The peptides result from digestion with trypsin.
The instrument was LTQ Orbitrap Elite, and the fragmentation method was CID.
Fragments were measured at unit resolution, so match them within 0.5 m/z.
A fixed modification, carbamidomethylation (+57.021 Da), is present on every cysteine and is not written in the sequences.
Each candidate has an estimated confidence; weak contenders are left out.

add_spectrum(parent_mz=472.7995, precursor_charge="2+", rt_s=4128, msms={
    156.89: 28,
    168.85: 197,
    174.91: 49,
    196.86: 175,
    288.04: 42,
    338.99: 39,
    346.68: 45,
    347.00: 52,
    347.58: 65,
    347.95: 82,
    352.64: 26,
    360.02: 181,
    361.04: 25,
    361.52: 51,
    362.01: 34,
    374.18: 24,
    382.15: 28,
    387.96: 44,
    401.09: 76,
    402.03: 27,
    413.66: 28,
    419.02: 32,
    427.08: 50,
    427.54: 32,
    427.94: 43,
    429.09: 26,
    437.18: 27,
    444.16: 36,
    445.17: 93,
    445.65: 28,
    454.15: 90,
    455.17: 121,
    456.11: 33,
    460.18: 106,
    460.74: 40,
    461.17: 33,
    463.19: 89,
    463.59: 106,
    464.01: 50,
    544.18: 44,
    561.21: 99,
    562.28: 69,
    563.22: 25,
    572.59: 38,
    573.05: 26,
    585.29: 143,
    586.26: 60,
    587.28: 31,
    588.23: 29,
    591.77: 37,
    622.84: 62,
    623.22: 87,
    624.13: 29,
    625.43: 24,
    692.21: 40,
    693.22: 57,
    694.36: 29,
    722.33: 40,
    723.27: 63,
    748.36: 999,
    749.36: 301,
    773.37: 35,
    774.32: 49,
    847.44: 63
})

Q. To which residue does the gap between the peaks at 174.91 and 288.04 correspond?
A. Peak-to-peak difference 113.13; matches leucine or isoleucine (L/I), residue mass 113.08.

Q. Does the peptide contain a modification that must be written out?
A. Modifications to report: none.

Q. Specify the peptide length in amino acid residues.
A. The peptide has 8 residues.

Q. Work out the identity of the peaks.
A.
174.91  y1 +R
288.04  y2 +L
401.09  y3 +L
585.29  y5 +IA
748.36  y6 +Y
847.44  y7 +V
196.86  b2 +PV
360.02  b3 +Y
544.18  b5 +IA
454.15  y4-H2O
445.17  a4
455.17  b4-H2O or y4-NH3
463.59  prec-H2O^2+
361.04  b3 isotope
402.03  y3 isotope
586.26  y5 isotope
749.36  y6 isotope

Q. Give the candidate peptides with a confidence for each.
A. PVYIALLR
Probability correct: 0.95
Close rivals: PVYLALLR (0.05)
Leucine and isoleucine cannot be told apart here.